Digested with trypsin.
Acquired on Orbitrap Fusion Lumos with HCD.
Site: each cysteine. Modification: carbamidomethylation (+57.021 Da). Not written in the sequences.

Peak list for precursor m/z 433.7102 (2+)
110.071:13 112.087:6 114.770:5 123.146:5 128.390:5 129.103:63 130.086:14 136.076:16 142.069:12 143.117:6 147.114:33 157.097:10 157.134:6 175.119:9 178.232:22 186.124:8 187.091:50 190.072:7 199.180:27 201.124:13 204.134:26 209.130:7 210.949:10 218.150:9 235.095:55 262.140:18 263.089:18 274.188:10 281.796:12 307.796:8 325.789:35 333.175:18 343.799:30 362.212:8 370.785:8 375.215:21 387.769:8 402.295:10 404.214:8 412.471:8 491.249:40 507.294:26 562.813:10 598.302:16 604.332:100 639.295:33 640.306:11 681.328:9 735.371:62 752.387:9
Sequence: MMSIQEK
Reliability: 0.75
Next best: MMTQDIK (0.10); something unlisted (0.15)
More than one peptide fits the precursor and some of the fragments.
Precursor neutral mass: 865.406 Da
Fragment annotation (first sequence): 604.332 -> y5; 129.103 -> y1-H2O; 735.371 -> y6; 235.095 -> a2; 147.114 -> y1; 263.089 -> b2; 130.086 -> y1-NH3; 404.214 -> y3